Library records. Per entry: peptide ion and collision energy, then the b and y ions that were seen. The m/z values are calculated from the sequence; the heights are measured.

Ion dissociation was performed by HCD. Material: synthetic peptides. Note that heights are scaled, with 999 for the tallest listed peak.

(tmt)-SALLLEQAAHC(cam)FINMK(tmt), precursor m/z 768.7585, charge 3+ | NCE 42
317.202: 40 <b1>, 376.276: 999 <y1>, 388.239: 120 <b2>, 501.323: 310 <b3>, 507.316: 120 <y2>, 589.804: 20 <y7(2+)>, 614.407: 559 <b4>, 621.359: 260 <y3>, 727.492: 360 <b5>, 734.443: 140 <y4>
856.534: 280 <b6>, 881.512: 160 <y5>, 984.593: 170 <b7>, 1041.542: 150 <y6>, 1055.630: 140 <b8>, 1126.667: 130 <b9>

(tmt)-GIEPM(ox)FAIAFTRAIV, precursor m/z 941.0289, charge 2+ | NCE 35
231.170: 30 <y2>, 287.192: 290 <b1>, 400.276: 460 <b2>, 458.309: 70 <y4>, 529.318: 999 <b3>, 559.356: 50 <y5>, 626.371: 50 <b4>, 706.425: 40 <y6>, 773.406: 60 <b5>, 777.462: 110 <y7>
790.429: 50 <b12(2+)>, 825.947: 30 <b13(2+)>, 882.489: 30 <b14(2+)>, 890.546: 90 <y8>, 920.475: 20 <b6>, 961.583: 90 <y9>, 991.512: 60 <b7>, 1104.596: 50 <b8>, 1108.651: 100 <y10>, 1175.633: 40 <b9>
1352.740: 60 <y12>, 1481.782: 20 <y13>

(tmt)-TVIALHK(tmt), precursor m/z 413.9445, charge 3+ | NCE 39
257.171: 739 <y2(2+)>, 313.713: 40 <y3(2+)>, 331.218: 310 <b1>, 349.232: 20 <y4(2+)>, 376.276: 999 <y1>, 430.286: 859 <b2>, 513.335: 440 <y2>, 543.370: 649 <b3>, 614.407: 500 <b4>, 626.419: 50 <y3>
697.456: 40 <y4>, 727.492: 60 <b5>

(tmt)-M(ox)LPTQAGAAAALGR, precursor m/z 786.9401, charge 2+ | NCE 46
175.119: 999 <y1>, 232.140: 260 <y2>, 345.224: 200 <y3>, 377.206: 899 <b1>, 416.262: 250 <y4>, 487.299: 270 <y5>, 490.290: 260 <b2>, 558.336: 190 <y6>, 629.373: 130 <y7>, 686.394: 400 <y8>
688.390: 90 <b4>, 757.432: 350 <y9>, 816.449: 90 <b5>, 885.490: 450 <y10>, 944.507: 60 <b7>, 986.538: 200 <y11>, 1083.591: 969 <y12>, 1196.675: 220 <y13>

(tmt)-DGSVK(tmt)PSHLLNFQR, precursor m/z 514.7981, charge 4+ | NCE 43
175.119: 190 <y1>, 303.178: 40 <y2>, 345.197: 70 <b1>, 402.219: 30 <b2>, 422.912: 20 <b8(3+)>, 450.246: 70 <y3>, 473.292: 999 <b5(2+)>, 489.251: 220 <b3>, 521.818: 60 <b6(2+)>, 536.315: 10 <b11(3+)>
564.289: 240 <y4>, 565.335: 519 <b7(2+)>, 588.319: 80 <b4>, 633.864: 110 <b8(2+)>, 677.373: 310 <y5>, 690.406: 10 <b9(2+)>, 790.457: 130 <y6>, 927.516: 20 <y7>, 945.577: 10 <b5>, 1014.548: 10 <y8>
1111.601: 20 <y9>

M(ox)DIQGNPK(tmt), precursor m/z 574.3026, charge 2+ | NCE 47
263.070: 569 <b2>, 376.154: 230 <b3>, 376.276: 360 <y1>, 473.328: 999 <y2>, 587.371: 40 <y3>, 644.393: 200 <y4>, 772.451: 40 <y5>